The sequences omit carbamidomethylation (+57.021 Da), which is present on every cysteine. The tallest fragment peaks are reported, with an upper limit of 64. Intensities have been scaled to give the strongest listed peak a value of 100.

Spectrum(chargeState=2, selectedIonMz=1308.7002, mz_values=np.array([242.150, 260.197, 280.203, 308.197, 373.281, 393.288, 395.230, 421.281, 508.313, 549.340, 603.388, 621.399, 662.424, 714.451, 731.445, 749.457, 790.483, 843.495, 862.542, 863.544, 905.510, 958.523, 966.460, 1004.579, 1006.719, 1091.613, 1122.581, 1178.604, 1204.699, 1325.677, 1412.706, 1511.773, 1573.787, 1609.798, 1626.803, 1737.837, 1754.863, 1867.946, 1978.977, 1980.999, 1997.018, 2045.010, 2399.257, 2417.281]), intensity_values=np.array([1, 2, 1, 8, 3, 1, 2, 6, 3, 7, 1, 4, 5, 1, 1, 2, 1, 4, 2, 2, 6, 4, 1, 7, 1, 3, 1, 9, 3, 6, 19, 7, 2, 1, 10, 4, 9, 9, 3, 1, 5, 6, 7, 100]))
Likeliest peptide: LSPPIIQLQDVSFGYDENNLLLK
Estimated confidence: 99%
Modified residues: none
Theoretical neutral mass: 2615.3847 Da
Mass error: +0.5 ppm
Intensity explained: 51%
Bond coverage: 15 of 22
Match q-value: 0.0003
Protein's organism: Saccharomyces cerevisiae
Order taken from the database: L1-P4, G14-Y15, N18-L20, L22-K23
Fragment matches: 242.15 [int. IQ], 260.20 [y2], 308.20 [int. PPI], 373.28 [y3], 395.23 [b4], 421.28 [int. PPII], 508.31 [b5], 549.34 [int. PPIIQ], 603.39 [b6-H2O], 621.40 [b6], 662.42 [int. PPIIQL], 714.45 [y6], 731.45 [b7-H2O], 749.46 [b7], 843.50 [y7], 862.54 [b8], 863.54 [b8 M+1], 958.52 [y8], 1178.60 [y10], 1204.70 [b11], 1325.68 [y11], 1412.71 [y12], 1511.77 [y13], 1626.80 [y14], 1737.84 [y15-NH3], 1754.86 [y15], 1867.95 [y16], 1978.98 [y17-NH3], 2399.26 [y21-NH3]

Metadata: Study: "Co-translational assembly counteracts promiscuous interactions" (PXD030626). The biological material was derived from Saccharomyces cerevisiae. Conditions of this sample: material: affinity pull-down eluate. enzyme=trypsin. The mass spectrometer used for acquisition was Orbitrap Fusion Lumos. Fragment m/z values are singly charged equivalents where a charge could be assigned, and as recorded otherwise.